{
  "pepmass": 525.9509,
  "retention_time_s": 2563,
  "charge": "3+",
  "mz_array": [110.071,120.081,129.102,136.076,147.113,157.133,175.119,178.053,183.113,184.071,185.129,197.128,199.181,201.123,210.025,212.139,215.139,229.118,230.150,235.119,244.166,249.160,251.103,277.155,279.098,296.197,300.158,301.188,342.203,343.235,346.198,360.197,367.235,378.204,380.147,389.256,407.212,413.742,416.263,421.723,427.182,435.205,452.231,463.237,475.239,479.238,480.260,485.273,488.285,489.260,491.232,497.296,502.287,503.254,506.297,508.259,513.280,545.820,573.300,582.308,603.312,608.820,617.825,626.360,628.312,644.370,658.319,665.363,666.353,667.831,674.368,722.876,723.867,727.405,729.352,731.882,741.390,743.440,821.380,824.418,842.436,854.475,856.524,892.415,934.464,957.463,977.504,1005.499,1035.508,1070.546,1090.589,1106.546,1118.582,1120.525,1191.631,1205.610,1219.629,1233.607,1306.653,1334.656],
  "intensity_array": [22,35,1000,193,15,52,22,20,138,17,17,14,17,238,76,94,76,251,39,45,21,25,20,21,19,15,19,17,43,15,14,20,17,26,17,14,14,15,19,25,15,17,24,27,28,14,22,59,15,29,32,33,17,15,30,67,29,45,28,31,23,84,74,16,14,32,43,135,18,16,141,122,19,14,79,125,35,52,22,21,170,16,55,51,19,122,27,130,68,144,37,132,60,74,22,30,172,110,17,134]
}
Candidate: KLDEDLQLYQTPL (confidence 45%)
Annotation: imm Y = 136.076; b(4)-NH3 2+ = 235.119; b(7) 2+ = 421.723; y(5)-H2O = 603.312; b(12) 2+ = 722.876; b(7)-H2O = 824.418; b(7) = 842.436; y(9) = 1090.589; b(9) = 1118.582; y(10) = 1219.629; y(11) = 1334.656

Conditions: Sample organism: Mus musculus. Conditions of this sample: material: keratinocytes; genotype: Cre-inducible TurboID-MAP3K1 transgenic. Proteins were proteolysed with trypsin. Peptides were fragmented with HCD and the spectra were recorded on Orbitrap Eclipse.